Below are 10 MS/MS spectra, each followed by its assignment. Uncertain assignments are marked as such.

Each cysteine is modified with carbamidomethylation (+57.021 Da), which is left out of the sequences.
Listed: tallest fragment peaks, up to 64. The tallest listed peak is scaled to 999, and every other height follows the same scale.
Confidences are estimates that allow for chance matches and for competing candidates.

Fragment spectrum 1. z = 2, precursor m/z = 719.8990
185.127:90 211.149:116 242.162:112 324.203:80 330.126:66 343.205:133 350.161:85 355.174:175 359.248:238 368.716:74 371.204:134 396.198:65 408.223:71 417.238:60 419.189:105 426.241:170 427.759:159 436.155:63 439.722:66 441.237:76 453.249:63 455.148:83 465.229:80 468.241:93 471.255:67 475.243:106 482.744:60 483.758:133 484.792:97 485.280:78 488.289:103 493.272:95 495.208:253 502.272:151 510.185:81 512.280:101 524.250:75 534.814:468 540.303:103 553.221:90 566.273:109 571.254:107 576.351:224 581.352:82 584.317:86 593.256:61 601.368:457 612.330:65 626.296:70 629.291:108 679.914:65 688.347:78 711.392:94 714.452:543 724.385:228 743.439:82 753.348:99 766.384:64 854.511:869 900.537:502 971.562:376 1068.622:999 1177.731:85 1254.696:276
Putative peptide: ALGEPAWLLEK[Propionyl]R
Match probability: 90%
Mass error: -10.1 ppm | Matched intensity: 41%
Marked peaks: {"b2": 185.127, "internal PAW": 355.174, "b5": 468.241, "y3-NH3": 471.255, "y3": 488.289, "y8++": 534.814, "y4": 601.368, "p-NH3++": 711.392, "y5": 714.452, "y6": 900.537, "y7": 971.562, "y8": 1068.622, "y10": 1254.696}

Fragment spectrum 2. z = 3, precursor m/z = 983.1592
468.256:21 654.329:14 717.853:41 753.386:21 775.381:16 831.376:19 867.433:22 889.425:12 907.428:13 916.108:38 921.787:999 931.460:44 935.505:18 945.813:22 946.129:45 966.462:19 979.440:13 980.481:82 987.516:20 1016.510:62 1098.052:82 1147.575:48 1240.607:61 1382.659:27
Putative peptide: LAPWGEVYAVEK[Propionyl]NPESWPHIVENAR
Match probability: 40%
Marked peaks: {"b4": 468.256, "b6": 654.329, "y12++": 717.853, "b7": 753.386, "y23+++": 921.787, "y15++": 931.460, "y8": 935.505, "y17++": 1016.510, "y18++": 1098.052, "y19++": 1147.575, "y21++": 1240.607}

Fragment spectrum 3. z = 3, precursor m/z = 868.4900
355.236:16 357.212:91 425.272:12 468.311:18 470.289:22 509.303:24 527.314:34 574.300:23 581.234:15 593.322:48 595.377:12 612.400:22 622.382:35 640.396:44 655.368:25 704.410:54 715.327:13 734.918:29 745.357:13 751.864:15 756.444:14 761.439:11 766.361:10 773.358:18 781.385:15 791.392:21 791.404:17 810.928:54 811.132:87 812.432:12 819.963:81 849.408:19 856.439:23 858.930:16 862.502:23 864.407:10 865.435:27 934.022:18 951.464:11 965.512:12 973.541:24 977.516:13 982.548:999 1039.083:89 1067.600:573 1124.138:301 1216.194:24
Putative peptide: TAK[Propionyl]LGLPEVGLGLIPGFGGTQRLPR
Match probability: 40%
Marked peaks: {"b3": 357.212, "internal K[Propionyl]LGL": 468.311, "b4": 470.289, "b5-H2O": 509.303, "b5": 527.314, "y11++": 593.322, "a6": 612.400, "b6-H2O": 622.382, "b6": 640.396, "y14++": 734.918, "y23+++": 811.132, "y16++": 819.963, "p-H2O+++": 862.502, "y18++": 934.022, "y19-H2O++": 973.541, "y19++": 982.548, "y20++": 1039.083, "y21++": 1067.600, "y22++": 1124.138, "y23++": 1216.194}

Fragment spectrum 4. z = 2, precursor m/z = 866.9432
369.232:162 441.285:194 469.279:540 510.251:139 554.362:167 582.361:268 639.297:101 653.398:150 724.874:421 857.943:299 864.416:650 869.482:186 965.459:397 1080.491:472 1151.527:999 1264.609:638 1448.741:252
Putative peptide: AGGVK[Propionyl]LADTPQEAYEK
Match probability: 90%
Mass error: +2.3 ppm | Matched intensity: 95%
Marked peaks: {"a5": 441.285, "b5": 469.279, "y4": 510.251, "b6": 582.361, "y5": 639.297, "b7": 653.398, "y12++": 724.874, "p-H2O++": 857.943, "y7": 864.416, "b9": 869.482, "y8": 965.459, "y9": 1080.491, "y10": 1151.527, "y11": 1264.609, "y12": 1448.741}

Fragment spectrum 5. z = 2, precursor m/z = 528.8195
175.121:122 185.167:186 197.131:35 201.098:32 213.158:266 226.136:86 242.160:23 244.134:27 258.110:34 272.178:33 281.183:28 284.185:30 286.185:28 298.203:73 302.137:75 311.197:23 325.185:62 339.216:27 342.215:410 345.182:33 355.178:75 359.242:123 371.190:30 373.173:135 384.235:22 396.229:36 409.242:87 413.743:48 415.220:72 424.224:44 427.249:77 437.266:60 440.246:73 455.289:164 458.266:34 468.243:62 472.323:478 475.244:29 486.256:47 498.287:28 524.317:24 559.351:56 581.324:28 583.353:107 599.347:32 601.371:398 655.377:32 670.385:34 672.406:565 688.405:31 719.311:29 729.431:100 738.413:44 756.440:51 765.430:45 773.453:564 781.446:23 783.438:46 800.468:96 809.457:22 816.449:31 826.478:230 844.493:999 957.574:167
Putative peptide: VLATAELK[Propionyl]R
Match probability: 90%
Mass error: -8.9 ppm | Matched intensity: 71%
Marked peaks: {"y1": 175.121, "a2": 185.167, "b2": 213.158, "internal TAE": 302.137, "y2-NH3": 342.215, "y2": 359.242, "internal ATAE": 373.173, "y7-H2O++": 413.743, "internal TAEL": 415.220, "y3": 472.323, "y4-H2O": 583.353, "y4": 601.371, "y5-NH3": 655.377, "y5": 672.406, "y6-NH3": 756.440, "y6": 773.453, "y7-H2O": 826.478, "y7": 844.493, "y8": 957.574}

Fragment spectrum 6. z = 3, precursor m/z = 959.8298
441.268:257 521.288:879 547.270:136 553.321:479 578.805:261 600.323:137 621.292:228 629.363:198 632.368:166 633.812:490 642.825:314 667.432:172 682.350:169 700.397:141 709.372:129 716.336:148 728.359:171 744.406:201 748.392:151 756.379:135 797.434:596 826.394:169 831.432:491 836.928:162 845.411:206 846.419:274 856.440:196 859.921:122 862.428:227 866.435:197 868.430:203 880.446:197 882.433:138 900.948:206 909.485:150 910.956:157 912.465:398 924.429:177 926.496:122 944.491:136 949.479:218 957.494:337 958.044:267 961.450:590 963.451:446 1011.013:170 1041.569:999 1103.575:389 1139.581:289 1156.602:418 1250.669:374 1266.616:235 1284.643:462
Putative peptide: IGEWLEK[Propionyl]VEGSPLVQDPLSDAAVNVR
Match probability: 40%
Marked peaks: {"y10++": 521.288, "y11++": 578.805, "y6": 629.363, "b11-H2O++": 633.812, "b11++": 642.825, "b12-H2O++": 682.350, "b6": 728.359, "y7": 744.406, "b14++": 797.434, "y8": 831.432, "b7": 912.465, "y9-H2O": 926.496, "y10": 1041.569, "y11-NH3": 1139.581, "y11": 1156.602, "b11-H2O": 1266.616, "b11": 1284.643}

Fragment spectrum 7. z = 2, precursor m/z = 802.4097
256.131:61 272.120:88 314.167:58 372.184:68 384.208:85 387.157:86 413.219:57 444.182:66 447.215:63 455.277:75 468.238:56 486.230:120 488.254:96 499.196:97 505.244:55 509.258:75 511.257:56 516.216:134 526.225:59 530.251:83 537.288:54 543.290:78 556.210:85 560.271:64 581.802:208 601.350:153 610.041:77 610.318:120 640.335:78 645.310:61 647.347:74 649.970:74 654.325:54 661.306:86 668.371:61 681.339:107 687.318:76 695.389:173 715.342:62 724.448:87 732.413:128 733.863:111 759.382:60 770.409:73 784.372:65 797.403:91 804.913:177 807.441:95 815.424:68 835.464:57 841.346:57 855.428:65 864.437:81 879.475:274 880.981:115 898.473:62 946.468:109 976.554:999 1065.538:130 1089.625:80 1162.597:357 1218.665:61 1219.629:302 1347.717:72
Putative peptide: AAELGPWFMEK[Propionyl]LR
Match probability: 85%
Mass error: -11.2 ppm | Matched intensity: 23%
Marked peaks: {"b3": 272.120, "y8++": 581.802, "y9++": 610.318, "y5": 732.413, "y6": 879.475, "y7": 1065.538, "y8": 1162.597, "y9": 1219.629}

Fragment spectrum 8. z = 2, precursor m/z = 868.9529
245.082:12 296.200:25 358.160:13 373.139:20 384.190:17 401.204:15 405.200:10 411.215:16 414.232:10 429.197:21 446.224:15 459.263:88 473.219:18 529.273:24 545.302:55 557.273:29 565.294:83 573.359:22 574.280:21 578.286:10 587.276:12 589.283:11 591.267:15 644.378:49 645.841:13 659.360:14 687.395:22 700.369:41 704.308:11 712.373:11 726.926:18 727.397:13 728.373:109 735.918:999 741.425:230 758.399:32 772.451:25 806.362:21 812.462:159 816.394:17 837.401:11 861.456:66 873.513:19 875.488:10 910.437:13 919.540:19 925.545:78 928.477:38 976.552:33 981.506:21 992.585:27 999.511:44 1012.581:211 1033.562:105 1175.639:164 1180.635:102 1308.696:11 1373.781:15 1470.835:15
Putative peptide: AIDEQFGGFQALKEK[Propionyl]
Match probability: 30%
Other contenders: AIDEQFGGFQALK[Propionyl]EK (prob. 10%)
The peaks do not settle the modification site.
Marked peaks under the best match: {"a4": 401.204, "b4": 429.197, "y4": 573.359, "y11-H2O++": 645.841, "y6": 772.451, "y7": 919.540, "y8": 976.552, "y9": 1033.562, "y10": 1180.635, "y11": 1308.696}

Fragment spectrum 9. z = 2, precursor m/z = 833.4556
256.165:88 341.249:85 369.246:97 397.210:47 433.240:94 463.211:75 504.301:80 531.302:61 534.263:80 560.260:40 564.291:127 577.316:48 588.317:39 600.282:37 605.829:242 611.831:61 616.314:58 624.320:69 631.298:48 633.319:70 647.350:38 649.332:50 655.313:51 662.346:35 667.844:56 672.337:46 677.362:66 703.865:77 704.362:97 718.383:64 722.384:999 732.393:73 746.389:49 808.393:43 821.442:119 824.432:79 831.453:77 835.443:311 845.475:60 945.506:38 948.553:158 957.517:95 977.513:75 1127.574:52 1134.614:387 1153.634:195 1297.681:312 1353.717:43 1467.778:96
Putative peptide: VVGLYGELLPK[Propionyl]DHGL
Match probability: 85%
Mass error: -10.3 ppm | Matched intensity: 47%
Marked peaks: {"b3": 256.165, "b4": 369.246, "internal PK[Propionyl]D": 397.210, "internal PK[Propionyl]DH": 534.263, "y11++": 649.332, "y6-H2O": 704.362, "b7": 718.383, "y6": 722.384, "b8": 831.453, "y8": 948.553, "y10": 1134.614, "y11": 1297.681, "y13": 1467.778}

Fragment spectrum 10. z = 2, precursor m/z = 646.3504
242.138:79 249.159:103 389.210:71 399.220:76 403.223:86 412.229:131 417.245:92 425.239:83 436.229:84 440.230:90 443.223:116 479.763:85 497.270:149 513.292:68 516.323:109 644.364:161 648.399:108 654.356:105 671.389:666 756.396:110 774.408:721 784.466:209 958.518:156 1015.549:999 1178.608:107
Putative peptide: LYGK[Propionyl]EEVLER
Match probability: 90%
Mass error: +3.3 ppm | Matched intensity: 52%
Marked peaks: {"a2": 249.159, "y3": 417.245, "y7++": 479.763, "y4": 516.323, "y6-H2O": 756.396, "y6": 774.408, "y7": 958.518, "y8": 1015.549, "y9": 1178.608}

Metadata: The eleven runs carry a common code (Tth41MS) followed by a letter (B, C or D), which may denote samples or conditions. Cleavage enzyme: trypsin.